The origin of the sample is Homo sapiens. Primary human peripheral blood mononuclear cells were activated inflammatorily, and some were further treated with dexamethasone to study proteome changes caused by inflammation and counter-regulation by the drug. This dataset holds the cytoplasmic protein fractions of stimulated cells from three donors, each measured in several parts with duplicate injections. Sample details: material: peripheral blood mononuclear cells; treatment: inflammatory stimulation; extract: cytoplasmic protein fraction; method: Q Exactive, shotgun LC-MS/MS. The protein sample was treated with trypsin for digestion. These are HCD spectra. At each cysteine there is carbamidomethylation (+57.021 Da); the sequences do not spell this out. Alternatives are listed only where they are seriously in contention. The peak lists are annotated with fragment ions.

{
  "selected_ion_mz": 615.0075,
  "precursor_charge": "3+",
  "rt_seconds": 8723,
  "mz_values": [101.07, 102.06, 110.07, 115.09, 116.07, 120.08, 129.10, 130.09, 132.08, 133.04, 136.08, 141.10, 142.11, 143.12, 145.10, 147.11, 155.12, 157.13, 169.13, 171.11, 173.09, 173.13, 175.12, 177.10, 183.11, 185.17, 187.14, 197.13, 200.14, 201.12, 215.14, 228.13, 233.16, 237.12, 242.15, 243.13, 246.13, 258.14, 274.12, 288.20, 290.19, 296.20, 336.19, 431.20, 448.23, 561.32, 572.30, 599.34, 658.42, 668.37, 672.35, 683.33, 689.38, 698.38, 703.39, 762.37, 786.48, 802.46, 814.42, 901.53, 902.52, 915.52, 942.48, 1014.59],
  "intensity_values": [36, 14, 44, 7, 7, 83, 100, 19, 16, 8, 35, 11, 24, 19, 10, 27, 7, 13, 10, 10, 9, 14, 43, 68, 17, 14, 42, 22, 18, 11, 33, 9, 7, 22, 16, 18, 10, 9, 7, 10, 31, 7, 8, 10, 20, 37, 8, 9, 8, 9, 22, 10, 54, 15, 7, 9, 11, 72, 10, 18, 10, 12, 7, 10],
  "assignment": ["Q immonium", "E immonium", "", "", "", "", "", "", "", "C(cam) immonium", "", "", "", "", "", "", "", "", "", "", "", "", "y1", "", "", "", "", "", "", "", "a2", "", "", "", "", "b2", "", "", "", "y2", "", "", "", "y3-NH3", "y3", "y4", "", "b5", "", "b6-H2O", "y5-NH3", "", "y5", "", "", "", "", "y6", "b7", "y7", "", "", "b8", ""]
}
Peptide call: LEKLDSQQVLQLCLR (prob. 0.99)
Share of listed intensity explained: 33%
Backbone bonds with an ion: 10 of 14
Taxon: Homo sapiens
Neutral mass: 1842.001 Da
Residues the ladder does not order: L1-E2, K3-D5, S6-Q7